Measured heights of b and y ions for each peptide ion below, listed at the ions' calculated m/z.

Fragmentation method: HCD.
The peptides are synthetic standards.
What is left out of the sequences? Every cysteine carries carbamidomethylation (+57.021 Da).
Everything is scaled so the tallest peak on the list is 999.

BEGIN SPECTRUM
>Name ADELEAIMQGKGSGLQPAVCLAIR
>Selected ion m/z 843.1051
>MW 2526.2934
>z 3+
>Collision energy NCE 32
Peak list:
175.119 : 96 [y1];
187.071 : 153 [b2];
288.203 : 29 [y2];
316.114 : 231 [b3];
359.240 : 45 [y3];
429.198 : 94 [b4];
450.260 : 183 [y8++];
472.324 : 32 [y4];
558.241 : 72 [b5];
632.355 : 135 [y5];
731.423 : 136 [y6];
735.417 : 44 [y14++];
742.362 : 77 [b7];
763.927 : 86 [y15++];
802.460 : 95 [y7];
827.956 : 33 [y16++];
873.402 : 31 [b8];
893.477 : 105 [y17++];
899.513 : 999 [y8];
950.019 : 74 [y18++];
985.537 : 84 [y19++];
1027.572 : 134 [y9];
1050.059 : 48 [y20++];
1106.601 : 23 [y21++];
1140.656 : 17 [y10];
1197.677 : 47 [y11];
1284.709 : 30 [y12];
1341.731 : 114 [y13];
1526.847 : 38 [y15]
END SPECTRUM

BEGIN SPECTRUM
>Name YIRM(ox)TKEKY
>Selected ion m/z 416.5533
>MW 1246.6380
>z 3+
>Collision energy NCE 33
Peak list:
182.081 : 629 [y1];
217.132 : 50 [b3++];
277.155 : 136 [b2];
310.176 : 435 [y2];
433.256 : 208 [b3];
439.219 : 191 [y3];
469.742 : 184 [b7++];
486.253 : 342 [y7++];
533.789 : 319 [b8++];
542.795 : 999 [y8++];
567.314 : 96 [y4];
809.434 : 124 [b6];
938.476 : 115 [b7]
END SPECTRUM

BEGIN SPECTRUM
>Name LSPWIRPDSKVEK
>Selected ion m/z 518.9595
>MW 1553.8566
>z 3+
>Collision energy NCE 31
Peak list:
147.113 : 102 [y1];
201.123 : 241 [b2];
276.155 : 63 [y2];
295.679 : 39 [y5++];
375.224 : 30 [y3];
479.769 : 29 [y8++];
536.311 : 244 [y9++];
590.351 : 48 [y5];
590.827 : 15 [b10++];
629.351 : 396 [y10++];
640.362 : 6 [b11++];
677.878 : 999 [y11++];
704.883 : 6 [b12++];
705.378 : 7 [y6];
721.394 : 189 [y12++];
802.430 : 18 [y7]
END SPECTRUM

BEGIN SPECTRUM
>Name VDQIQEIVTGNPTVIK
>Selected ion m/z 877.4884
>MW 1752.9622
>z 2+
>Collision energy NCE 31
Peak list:
147.113 : 87 [y1];
215.103 : 160 [b2];
260.197 : 167 [y2];
343.161 : 999 [b3];
359.265 : 67 [y3];
456.245 : 189 [b4];
460.313 : 21 [y4];
557.366 : 505 [y5];
584.304 : 68 [b5];
671.409 : 103 [y6];
713.346 : 175 [b6];
728.430 : 370 [y7];
826.430 : 84 [b7];
829.478 : 557 [y8];
925.499 : 31 [b8];
928.546 : 712 [y9];
1041.630 : 441 [y10];
1170.673 : 435 [y11];
1298.731 : 413 [y12];
1411.816 : 114 [y13]
END SPECTRUM

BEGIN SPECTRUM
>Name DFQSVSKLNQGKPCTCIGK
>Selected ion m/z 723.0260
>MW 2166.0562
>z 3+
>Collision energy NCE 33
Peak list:
147.113 : 210 [y1];
159.113 : 56 [y3++];
204.134 : 299 [y2];
263.103 : 341 [b2];
317.218 : 105 [y3];
391.161 : 202 [b3];
418.194 : 113 [y7++];
477.249 : 69 [y4];
478.193 : 102 [b4];
578.297 : 130 [y5];
631.803 : 46 [y11++];
688.345 : 75 [y12++];
738.327 : 70 [y6];
752.392 : 77 [y13++];
795.908 : 208 [y14++];
835.380 : 999 [y7];
845.442 : 140 [y15++];
888.958 : 248 [y16++];
952.988 : 61 [y17++];
1020.497 : 147 [y9];
1148.555 : 58 [y10];
1262.598 : 66 [y11];
1375.682 : 55 [y12]
END SPECTRUM

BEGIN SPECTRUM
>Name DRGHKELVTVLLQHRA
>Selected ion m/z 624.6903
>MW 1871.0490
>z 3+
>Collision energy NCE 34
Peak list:
246.156 : 89 [y2];
272.135 : 50 [b2];
297.659 : 220 [b5++];
312.682 : 49 [y5++];
362.180 : 450 [b6++];
369.224 : 76 [y6++];
383.215 : 242 [y3];
418.722 : 413 [b7++];
466.216 : 291 [b4];
468.257 : 531 [b8++];
511.274 : 441 [y4];
518.780 : 371 [b9++];
568.315 : 256 [b10++];
594.311 : 133 [b5];
624.358 : 999 [y5];
681.399 : 71 [b12++];
723.353 : 183 [b6];
737.442 : 807 [y6];
836.510 : 348 [y7];
935.506 : 80 [b8];
937.558 : 737 [y8];
1036.626 : 159 [y9]
END SPECTRUM